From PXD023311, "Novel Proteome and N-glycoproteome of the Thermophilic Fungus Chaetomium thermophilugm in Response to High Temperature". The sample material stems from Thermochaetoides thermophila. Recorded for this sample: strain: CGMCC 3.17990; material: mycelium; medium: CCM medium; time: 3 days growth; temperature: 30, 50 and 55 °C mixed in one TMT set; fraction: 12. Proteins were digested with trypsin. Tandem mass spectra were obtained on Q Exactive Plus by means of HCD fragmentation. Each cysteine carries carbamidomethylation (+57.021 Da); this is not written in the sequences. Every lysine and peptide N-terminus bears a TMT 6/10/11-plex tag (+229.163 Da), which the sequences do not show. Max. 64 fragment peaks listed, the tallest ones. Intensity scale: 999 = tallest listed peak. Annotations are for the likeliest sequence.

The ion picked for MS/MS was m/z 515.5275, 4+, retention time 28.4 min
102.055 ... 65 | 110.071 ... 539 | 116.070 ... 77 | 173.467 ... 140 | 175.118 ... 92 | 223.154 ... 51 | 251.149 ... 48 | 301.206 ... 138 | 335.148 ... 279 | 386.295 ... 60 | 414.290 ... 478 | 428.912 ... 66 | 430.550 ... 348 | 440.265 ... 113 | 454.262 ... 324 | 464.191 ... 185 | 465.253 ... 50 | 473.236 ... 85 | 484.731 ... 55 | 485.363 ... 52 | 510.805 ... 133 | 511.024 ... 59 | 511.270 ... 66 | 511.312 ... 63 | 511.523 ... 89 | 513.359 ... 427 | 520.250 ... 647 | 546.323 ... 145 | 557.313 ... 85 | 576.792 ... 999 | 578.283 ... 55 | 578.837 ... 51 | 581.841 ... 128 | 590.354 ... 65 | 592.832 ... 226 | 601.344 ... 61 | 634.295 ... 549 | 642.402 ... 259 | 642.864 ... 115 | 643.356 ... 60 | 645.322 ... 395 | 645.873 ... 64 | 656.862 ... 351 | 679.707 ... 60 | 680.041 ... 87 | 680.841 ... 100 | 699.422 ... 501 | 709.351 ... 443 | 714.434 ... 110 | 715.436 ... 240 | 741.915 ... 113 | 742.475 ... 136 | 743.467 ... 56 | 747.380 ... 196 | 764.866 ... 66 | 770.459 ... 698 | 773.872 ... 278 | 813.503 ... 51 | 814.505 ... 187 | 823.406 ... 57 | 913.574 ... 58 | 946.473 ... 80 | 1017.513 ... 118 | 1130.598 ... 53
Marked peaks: none made
Potential peptides: no peptide assigned
Measured neutral mass: 2058.081 Da